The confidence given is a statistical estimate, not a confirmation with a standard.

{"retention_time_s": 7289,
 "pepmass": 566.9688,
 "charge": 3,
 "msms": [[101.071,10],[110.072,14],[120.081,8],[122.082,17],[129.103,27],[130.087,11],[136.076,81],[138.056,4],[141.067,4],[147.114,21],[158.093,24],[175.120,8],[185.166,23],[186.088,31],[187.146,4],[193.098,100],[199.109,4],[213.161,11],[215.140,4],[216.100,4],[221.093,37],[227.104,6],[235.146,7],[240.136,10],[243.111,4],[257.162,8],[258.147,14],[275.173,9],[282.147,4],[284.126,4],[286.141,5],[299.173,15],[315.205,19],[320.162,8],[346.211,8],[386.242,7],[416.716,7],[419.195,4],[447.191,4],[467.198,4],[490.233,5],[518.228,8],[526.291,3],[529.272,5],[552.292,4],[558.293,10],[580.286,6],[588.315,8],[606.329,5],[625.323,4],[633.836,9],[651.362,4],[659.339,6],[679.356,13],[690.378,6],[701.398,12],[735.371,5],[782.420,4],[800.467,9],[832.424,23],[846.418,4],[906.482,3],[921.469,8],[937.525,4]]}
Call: GYVLTNNHVINQAQK
P(correct): 99%
PTMs: none
Theoretical neutral mass: 1697.8849 Da
Precursor error: -0.2 ppm
Intensity explained: 59%
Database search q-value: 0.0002
Precursor neutral mass: 1697.885 Da
Residues whose order the peaks leave open: G1-Y2, T5-N6, N11-Q12
Marked peaks: Imm-Q 101.071; Imm-H 110.072; y1-H2O+ 129.103; y1-NH3+ 130.087; Imm-Y 136.076; y1+ 147.114; int VL-CO 185.166; int LT-CO 187.146; a2+ 193.098; int VL 213.161; int LT 215.140; int TN 216.100; b2+ 221.093; int NQ 243.111; y2-H2O+ 257.162; y2-NH3+ 258.147; y2+ 275.173; b3+ 320.162; y3+ 346.211; y9++ 526.291; y5+ 588.315; y11-NH3++ 625.323; y11++ 633.836; y12++ 690.378; y6+ 701.398; y7+ 800.467; y8+ 937.525

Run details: For digestion, trypsin was used. Peptides were fragmented with HCD and the spectra were recorded on orbitrap.